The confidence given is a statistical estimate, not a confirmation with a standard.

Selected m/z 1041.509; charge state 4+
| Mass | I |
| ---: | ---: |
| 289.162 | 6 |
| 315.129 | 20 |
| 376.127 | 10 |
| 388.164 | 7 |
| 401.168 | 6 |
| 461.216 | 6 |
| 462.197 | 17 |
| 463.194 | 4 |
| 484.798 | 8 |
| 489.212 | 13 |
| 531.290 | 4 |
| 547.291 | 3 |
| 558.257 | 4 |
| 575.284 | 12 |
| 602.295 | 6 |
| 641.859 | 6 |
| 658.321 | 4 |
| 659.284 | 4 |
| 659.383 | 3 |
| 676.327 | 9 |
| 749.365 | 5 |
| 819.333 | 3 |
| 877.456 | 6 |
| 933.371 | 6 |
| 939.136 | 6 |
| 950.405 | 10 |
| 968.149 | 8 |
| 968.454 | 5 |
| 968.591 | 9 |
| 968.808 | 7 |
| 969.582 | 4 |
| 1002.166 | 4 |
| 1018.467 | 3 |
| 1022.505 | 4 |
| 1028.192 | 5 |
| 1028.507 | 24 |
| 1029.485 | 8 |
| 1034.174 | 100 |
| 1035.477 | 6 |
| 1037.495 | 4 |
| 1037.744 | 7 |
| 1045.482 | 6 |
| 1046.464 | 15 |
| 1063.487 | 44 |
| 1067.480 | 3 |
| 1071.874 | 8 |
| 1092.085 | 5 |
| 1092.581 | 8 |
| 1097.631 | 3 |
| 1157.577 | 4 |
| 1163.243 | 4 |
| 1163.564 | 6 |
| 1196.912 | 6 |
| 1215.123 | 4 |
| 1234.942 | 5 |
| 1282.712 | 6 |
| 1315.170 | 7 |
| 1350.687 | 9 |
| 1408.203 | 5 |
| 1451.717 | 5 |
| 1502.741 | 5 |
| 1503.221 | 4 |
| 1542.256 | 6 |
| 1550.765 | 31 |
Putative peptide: NAEFLTC(cam)NIPTSNASNNMVTTEKVEN(deam)GQEPVIKLENR (low); alternatively NAEFLTC(cam)NIPTSN(deam)ASNNMVTTEKVENGQEPVIKLENR (very low)
Too few site-determining ions to place the modification firmly.
Observed mass: 4162.007 Da
Labelled peaks, taking the likeliest candidate: 289.162 is y2 | 531.290 is y4 | 659.383 is y5 | 968.591 is y8 | 484.798 is y8++ | 1097.631 is y9 | 1282.712 is y11 | 641.859 is y11++ | 1092.581 is y19++ | 1215.123 is y21++ | 1408.203 is y25++ | 939.136 is y25+++ | 1451.717 is y26++ | 968.149 is y26+++ | 1550.765 is y28++ | 1034.174 is y28+++ | 1071.874 is y29+++ | 1163.243 is y31+++ | 1196.912 is y32+++ | 315.129 is b3 | 462.197 is b4 | 575.284 is b5 | 676.327 is b6 | 950.405 is b8 | 1063.487 is b9 | 1542.256 is y28-NH3++ | 558.257 is b5-NH3 | 658.321 is b6-H2O | 819.333 is b7-NH3 | 933.371 is b8-NH3 | 1045.482 is b9-H2O | 1046.464 is b9-NH3 | 547.291 is a5 | 376.127 is internal-TC(cam)N | 388.164 is internal-C(cam)NI | 401.168 is internal-VEN(deam)G | 489.212 is internal-LTC(cam)N

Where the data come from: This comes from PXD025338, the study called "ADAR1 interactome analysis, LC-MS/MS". The sample comes from Homo sapiens. Sample conditions: strain: HEK-293T; material: cells. Digested with trypsin. The instrument in this experiment was Q Exactive; ions were fragmented by HCD.